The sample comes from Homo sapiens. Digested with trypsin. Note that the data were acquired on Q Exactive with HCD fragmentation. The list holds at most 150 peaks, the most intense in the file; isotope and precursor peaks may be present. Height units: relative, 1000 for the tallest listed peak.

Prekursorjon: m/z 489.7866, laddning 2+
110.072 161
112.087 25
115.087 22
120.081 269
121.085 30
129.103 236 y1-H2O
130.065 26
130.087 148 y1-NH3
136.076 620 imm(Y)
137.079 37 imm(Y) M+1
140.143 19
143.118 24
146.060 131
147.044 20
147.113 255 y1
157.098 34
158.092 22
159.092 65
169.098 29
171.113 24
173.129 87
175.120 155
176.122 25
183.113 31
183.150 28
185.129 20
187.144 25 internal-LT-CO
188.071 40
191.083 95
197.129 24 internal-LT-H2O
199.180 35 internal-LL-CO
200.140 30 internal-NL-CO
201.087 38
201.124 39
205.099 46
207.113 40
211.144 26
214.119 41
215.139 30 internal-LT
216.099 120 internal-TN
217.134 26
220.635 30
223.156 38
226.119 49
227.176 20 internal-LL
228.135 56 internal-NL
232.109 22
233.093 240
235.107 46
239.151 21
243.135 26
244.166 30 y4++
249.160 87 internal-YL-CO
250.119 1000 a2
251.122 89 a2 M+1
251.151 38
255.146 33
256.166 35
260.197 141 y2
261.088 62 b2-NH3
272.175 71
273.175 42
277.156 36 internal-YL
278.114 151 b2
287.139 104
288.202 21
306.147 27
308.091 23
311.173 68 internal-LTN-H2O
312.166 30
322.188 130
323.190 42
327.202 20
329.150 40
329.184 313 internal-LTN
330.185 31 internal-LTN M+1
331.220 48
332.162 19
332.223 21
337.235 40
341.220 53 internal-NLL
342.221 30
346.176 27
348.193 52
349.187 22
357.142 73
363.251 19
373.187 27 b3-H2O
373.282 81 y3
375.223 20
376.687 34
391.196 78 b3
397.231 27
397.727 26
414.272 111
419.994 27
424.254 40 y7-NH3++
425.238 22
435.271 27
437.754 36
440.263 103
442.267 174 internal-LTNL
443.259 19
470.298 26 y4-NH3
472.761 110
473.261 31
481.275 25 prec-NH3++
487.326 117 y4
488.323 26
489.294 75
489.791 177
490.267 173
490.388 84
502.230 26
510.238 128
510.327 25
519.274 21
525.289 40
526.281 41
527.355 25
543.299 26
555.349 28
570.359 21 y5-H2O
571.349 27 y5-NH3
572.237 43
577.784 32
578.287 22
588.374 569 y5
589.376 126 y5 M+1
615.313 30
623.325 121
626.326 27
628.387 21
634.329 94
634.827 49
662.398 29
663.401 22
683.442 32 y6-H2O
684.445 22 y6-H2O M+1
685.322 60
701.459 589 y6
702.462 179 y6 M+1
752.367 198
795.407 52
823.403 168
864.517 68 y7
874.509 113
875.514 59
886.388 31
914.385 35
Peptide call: NYLTNLLK (firm)
Calculated mass: 977.5546 Da
Intensity explained: 50%
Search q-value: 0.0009
Source protein: Cullin-1 (CUL1, Q13616)
Taxon: Homo sapiens
Measured neutral mass: 977.559 Da